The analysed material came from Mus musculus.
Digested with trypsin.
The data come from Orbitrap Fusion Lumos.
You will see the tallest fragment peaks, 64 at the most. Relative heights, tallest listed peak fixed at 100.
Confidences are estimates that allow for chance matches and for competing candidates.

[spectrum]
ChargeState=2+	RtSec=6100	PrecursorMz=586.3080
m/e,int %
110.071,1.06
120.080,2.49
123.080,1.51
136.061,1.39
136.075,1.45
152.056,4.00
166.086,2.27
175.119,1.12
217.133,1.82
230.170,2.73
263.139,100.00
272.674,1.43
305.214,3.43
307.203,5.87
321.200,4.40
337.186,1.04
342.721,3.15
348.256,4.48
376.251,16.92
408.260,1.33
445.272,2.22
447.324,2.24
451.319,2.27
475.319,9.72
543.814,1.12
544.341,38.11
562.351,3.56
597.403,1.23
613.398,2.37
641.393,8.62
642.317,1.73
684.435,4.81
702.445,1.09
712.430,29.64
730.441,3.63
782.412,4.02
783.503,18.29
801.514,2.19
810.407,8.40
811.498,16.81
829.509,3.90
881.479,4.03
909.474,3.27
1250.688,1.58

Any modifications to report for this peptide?
Yes, this peptide carries a TMTpro tag on the N-terminus and phosphorylation on S3.

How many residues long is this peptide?
A total of 8 residues.

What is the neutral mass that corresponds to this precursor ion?
Result 1170.601 Da; calc: (m/z − 1.00728) × 2.

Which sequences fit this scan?
(+304.21)-AVS(+79.97)PAVPF (near certain)

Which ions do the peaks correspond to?
263.139 y2, 544.341 b3-98, 712.430 b5-98, 376.251 b1, 811.498 b6-98, 475.319 b2, 641.393 b4-98, 810.407 b5, 348.256 a1, 881.479 a6, 782.412 a5, 305.214 cleaved tag, 909.474 b6, 120.080 imm(F), 166.086 y1, 447.324 a2, 642.317 b3

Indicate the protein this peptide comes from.
Protein capicua homolog (Cic, Q924A2), residues 764 to 771.

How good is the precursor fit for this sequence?
Theory gives m/z 586.3078; the error is then +0.3 ppm.

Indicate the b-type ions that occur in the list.
b1, b2, b3, b5 and b6.